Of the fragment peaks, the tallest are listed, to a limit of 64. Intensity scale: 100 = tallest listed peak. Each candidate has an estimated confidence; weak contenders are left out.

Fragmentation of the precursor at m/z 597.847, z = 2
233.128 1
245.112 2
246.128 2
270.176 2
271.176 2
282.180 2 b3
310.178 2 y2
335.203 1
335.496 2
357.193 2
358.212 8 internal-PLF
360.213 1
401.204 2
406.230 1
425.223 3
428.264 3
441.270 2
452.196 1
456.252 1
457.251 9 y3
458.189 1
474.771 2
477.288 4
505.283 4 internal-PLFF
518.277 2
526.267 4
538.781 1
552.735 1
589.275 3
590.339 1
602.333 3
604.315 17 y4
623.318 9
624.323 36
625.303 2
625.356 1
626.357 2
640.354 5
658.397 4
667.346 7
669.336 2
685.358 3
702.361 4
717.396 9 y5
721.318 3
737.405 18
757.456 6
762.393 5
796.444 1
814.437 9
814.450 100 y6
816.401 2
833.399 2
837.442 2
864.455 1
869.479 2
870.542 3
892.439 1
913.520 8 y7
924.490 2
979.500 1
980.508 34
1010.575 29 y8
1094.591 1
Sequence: LAPVPLFFYK
Certainty: 99%
Other possibilities: nothing close
Elemental formula: C63H91N11O12
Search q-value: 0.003
Observed mass: 1193.679 Da
Order not shown by the fragments: L1-A2, Y9-K10

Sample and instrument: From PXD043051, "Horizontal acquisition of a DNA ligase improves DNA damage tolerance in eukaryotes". Source species: Adineta vaga. The digest was prepared with trypsin. Spectra were acquired on timsTOF Pro.